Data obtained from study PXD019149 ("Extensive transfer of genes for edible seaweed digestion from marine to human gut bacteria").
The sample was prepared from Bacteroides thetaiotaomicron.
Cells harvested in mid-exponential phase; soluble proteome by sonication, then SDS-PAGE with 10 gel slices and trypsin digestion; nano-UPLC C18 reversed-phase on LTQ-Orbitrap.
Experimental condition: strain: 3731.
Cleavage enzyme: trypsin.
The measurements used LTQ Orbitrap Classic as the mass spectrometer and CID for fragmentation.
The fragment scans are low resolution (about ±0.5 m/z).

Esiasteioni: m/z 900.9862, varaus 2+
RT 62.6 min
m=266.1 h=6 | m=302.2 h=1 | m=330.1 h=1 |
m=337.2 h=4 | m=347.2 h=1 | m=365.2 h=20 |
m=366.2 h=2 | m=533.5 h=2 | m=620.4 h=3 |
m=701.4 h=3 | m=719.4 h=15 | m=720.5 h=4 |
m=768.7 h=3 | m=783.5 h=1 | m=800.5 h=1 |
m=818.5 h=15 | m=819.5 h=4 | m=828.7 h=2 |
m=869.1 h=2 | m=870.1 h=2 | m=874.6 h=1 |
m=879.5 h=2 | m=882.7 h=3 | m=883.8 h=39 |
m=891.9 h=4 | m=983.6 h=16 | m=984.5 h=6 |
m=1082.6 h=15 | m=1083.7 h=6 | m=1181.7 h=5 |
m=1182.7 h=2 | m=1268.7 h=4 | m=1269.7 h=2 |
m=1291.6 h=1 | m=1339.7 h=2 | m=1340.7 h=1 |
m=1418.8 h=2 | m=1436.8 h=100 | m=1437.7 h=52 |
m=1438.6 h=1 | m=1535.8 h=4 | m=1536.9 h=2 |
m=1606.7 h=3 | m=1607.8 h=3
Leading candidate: GHAVPASVVPSFAASYLK (0.99)
Mods: none
Molecular formula: C84H129N21O23
Intensity explained: 80%
Backbone bonds with an ion: 6 of 17
Observed mass: 1799.958 Da
Stretches of unproven order: G1-A3, P5-A6, P10-K18
Assignments:
m=266.1 h=6 [b3] | m=302.2 h=1 [n/a] | m=330.1 h=1 [n/a] |
m=337.2 h=4 [a4] | m=347.2 h=1 [b4-H2O] | m=365.2 h=20 [b4] |
m=366.2 h=2 [b4 iso1] | m=533.5 h=2 [n/a] | m=620.4 h=3 [b7] |
m=701.4 h=3 [b8-H2O] | m=719.4 h=15 [b8] | m=720.5 h=4 [b8 iso1] |
m=768.7 h=3 [y15²⁺] | m=783.5 h=1 [n/a] | m=800.5 h=1 [b9-H2O] |
m=818.5 h=15 [b9] | m=819.5 h=4 [b9 iso1] | m=828.7 h=2 [n/a] |
m=869.1 h=2 [n/a] | m=870.1 h=2 [n/a] | m=874.6 h=1 [n/a] |
m=879.5 h=2 [n/a] | m=882.7 h=3 [n/a] | m=883.8 h=39 [n/a] |
m=891.9 h=4 [precursor-H2O²⁺] | m=983.6 h=16 [y9] | m=984.5 h=6 [n/a] |
m=1082.6 h=15 [y10] | m=1083.7 h=6 [y10 iso1] | m=1181.7 h=5 [y11] |
m=1182.7 h=2 [y11 iso1] | m=1268.7 h=4 [y12] | m=1269.7 h=2 [y12 iso1] |
m=1291.6 h=1 [n/a] | m=1339.7 h=2 [n/a] | m=1340.7 h=1 [n/a] |
m=1418.8 h=2 [y14-H2O] | m=1436.8 h=100 [y14] | m=1437.7 h=52 [y14 iso1] |
m=1438.6 h=1 [n/a] | m=1535.8 h=4 [y15] | m=1536.9 h=2 [y15 iso1] |
m=1606.7 h=3 [n/a] | m=1607.8 h=3 [n/a]